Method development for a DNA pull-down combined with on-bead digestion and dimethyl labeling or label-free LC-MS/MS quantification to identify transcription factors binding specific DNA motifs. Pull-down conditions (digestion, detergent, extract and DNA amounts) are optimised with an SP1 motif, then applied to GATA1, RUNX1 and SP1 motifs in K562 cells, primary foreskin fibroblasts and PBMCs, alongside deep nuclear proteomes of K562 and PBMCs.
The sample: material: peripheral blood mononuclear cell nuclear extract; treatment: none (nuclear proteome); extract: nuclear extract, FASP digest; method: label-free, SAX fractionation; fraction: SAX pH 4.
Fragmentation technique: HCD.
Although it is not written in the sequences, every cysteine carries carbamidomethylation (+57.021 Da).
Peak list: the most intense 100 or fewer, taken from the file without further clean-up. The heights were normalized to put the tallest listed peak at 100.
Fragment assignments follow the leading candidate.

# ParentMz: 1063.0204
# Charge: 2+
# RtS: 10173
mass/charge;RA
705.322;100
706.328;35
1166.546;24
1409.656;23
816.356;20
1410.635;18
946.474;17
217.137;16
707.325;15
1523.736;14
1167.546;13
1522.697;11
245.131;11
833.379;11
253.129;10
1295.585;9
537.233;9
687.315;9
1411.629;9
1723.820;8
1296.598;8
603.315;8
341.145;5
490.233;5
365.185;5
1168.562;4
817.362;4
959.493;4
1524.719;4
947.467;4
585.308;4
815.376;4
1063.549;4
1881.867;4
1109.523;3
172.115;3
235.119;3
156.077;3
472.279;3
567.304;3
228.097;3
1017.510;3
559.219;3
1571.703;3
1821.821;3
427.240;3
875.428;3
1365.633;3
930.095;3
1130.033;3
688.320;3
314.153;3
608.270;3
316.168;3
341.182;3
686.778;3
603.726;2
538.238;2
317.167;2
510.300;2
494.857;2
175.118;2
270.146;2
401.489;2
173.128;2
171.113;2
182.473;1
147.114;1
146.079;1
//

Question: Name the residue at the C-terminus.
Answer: That is lysine (K).

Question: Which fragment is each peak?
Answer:
  147.11 y1
  365.19 y3
  537.23 y5
  608.27 y6
  705.32 y7
  833.38 y8
  946.47 y9
  1109.52 y10
  1166.55 y11
  1295.59 y12
  245.13 b2
  316.17 b3
  490.23 b5
  603.32 b6
  959.49 b9
  687.32 y7-H2O
  815.38 y8-H2O
  816.36 y8-NH3
  585.31 b6-H2O
  217.14 a2
  341.15 PAGD internal
  559.22 PAGDMS internal
  538.24 y5 13C
  688.32 y7-H2O 13C
  706.33 y7 13C
  707.33 y7 13C2
  817.36 y8-NH3 13C
  1167.55 y11 13C
  1296.60 y12 13C

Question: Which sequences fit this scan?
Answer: MIASSLLNEGYLQPAGDMSK 99%